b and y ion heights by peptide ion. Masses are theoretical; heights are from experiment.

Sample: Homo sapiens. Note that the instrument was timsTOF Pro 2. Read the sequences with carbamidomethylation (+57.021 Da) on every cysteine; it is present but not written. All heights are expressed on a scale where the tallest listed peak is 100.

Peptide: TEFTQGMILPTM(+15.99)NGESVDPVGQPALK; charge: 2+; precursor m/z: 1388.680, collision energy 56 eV
607.272 100 b5
613.367 13 y6
795.334 66 b7
809.488 13 y8
1021.502 71 b9

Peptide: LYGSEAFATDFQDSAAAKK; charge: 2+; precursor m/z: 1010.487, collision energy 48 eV
277.155 100 b2
334.176 65 b3
346.245 62 y3
417.282 52 y4
488.319 63 y5
550.251 61 b5
575.351 40 y6
621.288 91 b6
690.378 59 y7
768.356 24 b7
818.437 52 y8
839.393 86 b8
965.505 67 y9
1055.468 40 b10
1080.532 42 y10
1181.580 63 y11
1252.617 35 y12
1399.685 37 y13
1470.722 26 y14

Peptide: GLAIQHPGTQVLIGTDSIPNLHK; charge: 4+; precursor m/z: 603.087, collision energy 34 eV
242.150 20 b3
284.172 33 y2
355.234 15 b4
397.256 20 y3
462.251 20 y8²⁺
502.270 20 b10²⁺
511.299 33 y4
541.285 24 y10²⁺
551.804 24 b11²⁺
608.346 81 b12²⁺
608.352 100 y5
620.352 19 b6
717.404 10 b7
721.436 19 y6
767.933 26 y14²⁺
774.426 12 b8
808.468 36 y7
923.495 7 y8
1003.532 17 b10
1024.542 6 y9
1063.584 17 b21²⁺
1081.564 41 y10
1084.595 16 y20²⁺
1102.600 17 b11
1176.655 8 y22²⁺
1194.648 11 y11
1215.684 8 b12
1307.732 9 y12
1534.859 2 y14

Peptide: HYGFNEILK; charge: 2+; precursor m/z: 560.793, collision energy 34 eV
260.197 33 y2
301.130 63 b2
358.151 69 b3
505.219 31 b4
616.366 41 y5
619.262 46 b5
748.305 61 b6
820.456 100 y7
861.389 52 b7
974.473 32 b8
983.520 41 y8

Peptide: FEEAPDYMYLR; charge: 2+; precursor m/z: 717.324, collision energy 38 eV
277.118 32 b2
288.203 31 y2
406.161 26 b3
477.198 23 b4
582.307 17 y4
745.370 33 y5
852.341 16 b7
860.397 28 y6
957.450 100 y7
1028.487 22 y8
1157.530 48 y9
1286.572 26 y10

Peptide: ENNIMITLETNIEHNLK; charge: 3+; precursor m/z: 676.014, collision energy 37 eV
358.136 53 b3
374.240 48 y3
434.238 6 y7²⁺
471.220 73 b4
511.299 54 y4
605.825 59 y10²⁺
640.341 31 y5
656.349 100 y11²⁺
712.891 48 y12²⁺
715.344 29 b6
753.425 33 y6
778.411 53 y13²⁺
816.392 39 b7
867.468 39 y7
891.975 52 y15²⁺
968.516 44 y8
1097.559 34 y9
1210.643 12 y10
1311.690 29 y11
1668.899 6 y14